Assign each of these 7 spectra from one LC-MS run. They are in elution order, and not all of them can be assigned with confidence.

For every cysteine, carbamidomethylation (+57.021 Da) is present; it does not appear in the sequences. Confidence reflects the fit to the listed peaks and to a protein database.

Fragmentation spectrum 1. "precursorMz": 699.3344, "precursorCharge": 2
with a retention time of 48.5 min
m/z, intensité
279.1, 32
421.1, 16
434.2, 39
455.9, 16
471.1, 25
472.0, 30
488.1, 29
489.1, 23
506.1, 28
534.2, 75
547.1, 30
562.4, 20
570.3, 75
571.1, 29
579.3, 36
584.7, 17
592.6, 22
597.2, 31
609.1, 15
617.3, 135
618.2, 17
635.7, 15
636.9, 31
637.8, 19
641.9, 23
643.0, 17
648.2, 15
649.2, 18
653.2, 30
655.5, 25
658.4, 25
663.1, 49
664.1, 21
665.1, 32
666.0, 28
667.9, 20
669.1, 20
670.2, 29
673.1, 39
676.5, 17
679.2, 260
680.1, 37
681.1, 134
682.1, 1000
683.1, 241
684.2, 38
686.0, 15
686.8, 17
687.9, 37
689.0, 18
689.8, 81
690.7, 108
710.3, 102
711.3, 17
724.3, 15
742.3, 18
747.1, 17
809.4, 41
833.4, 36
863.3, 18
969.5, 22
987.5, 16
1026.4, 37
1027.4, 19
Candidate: EELGCVYLTGEK
How sure: good
Backbone bonds with an ion: 7 of 11
Peak identities: 434.2 y4; 547.1 y5; 570.3 y10 2+; 670.2 b6-H2O; 710.3 y6; 711.3 y6 iso1; 809.4 y7; 833.4 b7-H2O; 969.5 y8; 1026.4 y9; 1027.4 y9 iso1

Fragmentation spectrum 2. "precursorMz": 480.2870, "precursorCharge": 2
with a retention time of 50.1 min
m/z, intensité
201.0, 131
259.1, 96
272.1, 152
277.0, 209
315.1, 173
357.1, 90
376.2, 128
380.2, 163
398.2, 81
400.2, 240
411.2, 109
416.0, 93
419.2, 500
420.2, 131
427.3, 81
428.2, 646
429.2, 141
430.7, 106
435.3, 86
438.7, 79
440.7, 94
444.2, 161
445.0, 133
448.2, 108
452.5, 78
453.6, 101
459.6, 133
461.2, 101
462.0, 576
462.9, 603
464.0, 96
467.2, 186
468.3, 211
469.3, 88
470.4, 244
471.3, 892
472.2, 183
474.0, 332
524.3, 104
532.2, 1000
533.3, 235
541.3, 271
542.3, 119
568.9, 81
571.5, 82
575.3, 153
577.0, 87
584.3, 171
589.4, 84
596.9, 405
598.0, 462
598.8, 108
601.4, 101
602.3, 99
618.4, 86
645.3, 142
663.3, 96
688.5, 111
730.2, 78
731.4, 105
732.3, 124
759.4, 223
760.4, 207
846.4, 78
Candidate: LSNLIFPR
How sure: tentative
Next best: LSNIIFPR [tentative]
I/L variants: identical fragment masses.
Peak identities (first sequence): 201.0 b2; 272.1 y2; 315.1 b3; 380.2 y6 2+; 411.2 b4-NH3; 419.2 y3; 420.2 y3 iso1; 428.2 b4; 429.2 b4 iso1; 471.3 precursor-H2O 2+; 524.3 b5-NH3; 532.2 y4; 533.3 y4 iso1; 541.3 b5; 542.3 b5 iso1; 645.3 y5; 759.4 y6; 846.4 y7

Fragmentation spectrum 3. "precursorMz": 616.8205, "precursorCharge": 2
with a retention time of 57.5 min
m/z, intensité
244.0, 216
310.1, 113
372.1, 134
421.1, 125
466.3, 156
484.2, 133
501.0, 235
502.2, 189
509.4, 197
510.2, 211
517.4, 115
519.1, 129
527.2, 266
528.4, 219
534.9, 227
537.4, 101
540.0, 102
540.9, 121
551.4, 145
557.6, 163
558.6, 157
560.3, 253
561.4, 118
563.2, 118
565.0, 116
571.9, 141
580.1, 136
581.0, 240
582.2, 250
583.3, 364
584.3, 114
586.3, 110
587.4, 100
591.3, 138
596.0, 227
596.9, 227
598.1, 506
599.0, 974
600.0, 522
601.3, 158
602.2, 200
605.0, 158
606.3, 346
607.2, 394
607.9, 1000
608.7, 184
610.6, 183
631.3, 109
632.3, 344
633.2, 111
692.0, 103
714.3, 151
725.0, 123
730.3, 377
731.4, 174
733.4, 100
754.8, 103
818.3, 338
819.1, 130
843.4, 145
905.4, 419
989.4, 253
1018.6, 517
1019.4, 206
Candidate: ITLSWMEQPK
How sure: firm
Backbone bonds with an ion: 7 of 9
Peak identities: 244.0 y2; 310.1 b3-H2O; 372.1 y3; 484.2 y4-NH3; 560.3 y9 2+; 583.3 b5-H2O; 584.3 b5-H2O iso1; 607.9 precursor-H2O 2+; 632.3 y5; 633.2 y5 iso1; 714.3 b6-H2O; 818.3 y6; 819.1 y6 iso1; 843.4 b7-H2O; 905.4 y7; 989.4 b8; 1018.6 y8; 1019.4 y8 iso1

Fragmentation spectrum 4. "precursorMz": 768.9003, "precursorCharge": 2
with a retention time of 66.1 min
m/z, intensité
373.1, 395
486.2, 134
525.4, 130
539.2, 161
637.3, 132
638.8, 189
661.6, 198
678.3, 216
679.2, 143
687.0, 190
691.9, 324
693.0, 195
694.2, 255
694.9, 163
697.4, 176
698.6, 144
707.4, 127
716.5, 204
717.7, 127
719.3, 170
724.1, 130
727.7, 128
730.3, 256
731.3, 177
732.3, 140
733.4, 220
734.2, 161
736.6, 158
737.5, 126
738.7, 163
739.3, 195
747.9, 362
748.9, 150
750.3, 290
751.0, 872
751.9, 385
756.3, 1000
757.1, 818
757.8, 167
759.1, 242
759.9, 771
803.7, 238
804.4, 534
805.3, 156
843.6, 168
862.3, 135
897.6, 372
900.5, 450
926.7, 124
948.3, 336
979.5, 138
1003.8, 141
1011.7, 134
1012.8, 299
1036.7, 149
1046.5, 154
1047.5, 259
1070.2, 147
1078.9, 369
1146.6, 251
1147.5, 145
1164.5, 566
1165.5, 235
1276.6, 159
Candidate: LFTQFGIDEIPEK
How sure: firm
Backbone bonds with an ion: 7 of 12
Peak identities: 373.1 y3; 486.2 y4; 637.3 b5; 638.8 y11 2+; 694.2 b6; 730.3 y6; 759.9 precursor-H2O 2+; 900.5 y8; 1047.5 y9; 1146.6 b10-H2O; 1164.5 b10; 1165.5 b10 iso1; 1276.6 y11

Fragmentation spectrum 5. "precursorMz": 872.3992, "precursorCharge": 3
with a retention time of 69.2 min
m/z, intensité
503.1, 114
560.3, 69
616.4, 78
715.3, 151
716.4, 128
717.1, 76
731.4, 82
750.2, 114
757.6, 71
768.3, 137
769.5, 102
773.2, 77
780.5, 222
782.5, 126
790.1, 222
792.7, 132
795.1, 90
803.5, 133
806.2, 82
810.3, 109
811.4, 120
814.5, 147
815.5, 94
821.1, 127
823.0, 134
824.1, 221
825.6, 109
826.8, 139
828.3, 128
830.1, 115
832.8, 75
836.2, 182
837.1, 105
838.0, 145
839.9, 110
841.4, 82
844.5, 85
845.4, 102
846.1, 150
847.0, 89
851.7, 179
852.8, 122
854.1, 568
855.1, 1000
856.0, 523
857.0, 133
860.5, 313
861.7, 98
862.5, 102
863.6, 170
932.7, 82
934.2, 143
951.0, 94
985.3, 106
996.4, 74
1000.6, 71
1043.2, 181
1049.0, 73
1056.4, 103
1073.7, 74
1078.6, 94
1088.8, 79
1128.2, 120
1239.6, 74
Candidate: DDQTSTFTCPAGTNYQIVLCPAR
How sure: good
Backbone bonds with an ion: 7 of 22
Peak identities: 503.1 y4; 560.3 y9 2+; 616.4 y5; 715.3 y6; 780.5 y14 2+; 860.5 y15 2+; 951.0 b17 2+; 1000.6 b18 2+; 1056.4 b9; 1078.6 y19 2+; 1128.2 b20-H2O 2+

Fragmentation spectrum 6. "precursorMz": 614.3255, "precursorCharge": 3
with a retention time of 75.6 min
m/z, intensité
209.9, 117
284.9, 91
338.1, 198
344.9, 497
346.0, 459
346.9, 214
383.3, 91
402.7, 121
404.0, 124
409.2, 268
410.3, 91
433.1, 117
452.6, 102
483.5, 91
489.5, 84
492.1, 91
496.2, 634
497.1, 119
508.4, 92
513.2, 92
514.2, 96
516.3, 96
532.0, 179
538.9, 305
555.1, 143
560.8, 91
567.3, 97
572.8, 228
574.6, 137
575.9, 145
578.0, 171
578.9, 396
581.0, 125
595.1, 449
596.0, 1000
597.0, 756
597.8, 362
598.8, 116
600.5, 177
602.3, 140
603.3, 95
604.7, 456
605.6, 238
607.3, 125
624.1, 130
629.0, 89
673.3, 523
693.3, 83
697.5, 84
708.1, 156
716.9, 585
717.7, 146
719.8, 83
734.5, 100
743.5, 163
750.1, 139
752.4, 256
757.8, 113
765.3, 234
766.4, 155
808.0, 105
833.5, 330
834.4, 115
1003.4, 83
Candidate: DKPYCSLLVGLVSAYR
How sure: firm
Backbone bonds with an ion: 6 of 15
Peak identities: 338.1 y2; 383.3 y7 2+; 409.2 y3; 410.3 y3 iso1; 489.5 y9 2+ or b8 2+; 496.2 y4; 497.1 y4 iso1; 538.9 b9 2+; 567.3 b10 2+; 595.1 y5; 673.3 b12 2+; 716.9 b13 2+; 743.5 b14-H2O 2+; 752.4 b14 2+; 765.3 y7

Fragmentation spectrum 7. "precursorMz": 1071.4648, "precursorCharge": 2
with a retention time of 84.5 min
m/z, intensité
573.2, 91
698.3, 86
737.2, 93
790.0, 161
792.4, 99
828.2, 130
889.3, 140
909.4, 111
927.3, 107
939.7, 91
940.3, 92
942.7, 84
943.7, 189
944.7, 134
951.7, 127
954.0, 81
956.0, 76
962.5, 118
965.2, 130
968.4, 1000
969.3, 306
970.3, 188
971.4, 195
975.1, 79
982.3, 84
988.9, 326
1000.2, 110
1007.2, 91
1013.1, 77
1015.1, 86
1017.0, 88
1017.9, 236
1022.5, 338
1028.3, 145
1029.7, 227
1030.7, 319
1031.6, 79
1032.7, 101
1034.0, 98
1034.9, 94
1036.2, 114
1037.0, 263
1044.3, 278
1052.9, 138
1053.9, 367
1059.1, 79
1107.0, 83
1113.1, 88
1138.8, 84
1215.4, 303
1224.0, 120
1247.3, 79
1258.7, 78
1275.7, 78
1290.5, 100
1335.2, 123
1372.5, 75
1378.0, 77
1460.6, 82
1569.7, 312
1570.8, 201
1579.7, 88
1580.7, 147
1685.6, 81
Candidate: AWEADPASVDESWDNFFR
How sure: good
Backbone bonds with an ion: 7 of 17
Peak identities: 573.2 b5; 698.3 y5; 828.2 b8; 909.4 b9-H2O; 927.3 b9; 971.4 y7; 1036.2 y17 2+; 1215.4 y9; 1258.7 b12; 1569.7 y13; 1570.8 y13 iso1

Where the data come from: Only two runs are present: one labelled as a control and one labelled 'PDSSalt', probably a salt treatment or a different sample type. Digestion was done with trypsin. Acquired with CID fragmentation. The fragment scans are low resolution (about ±0.5 m/z).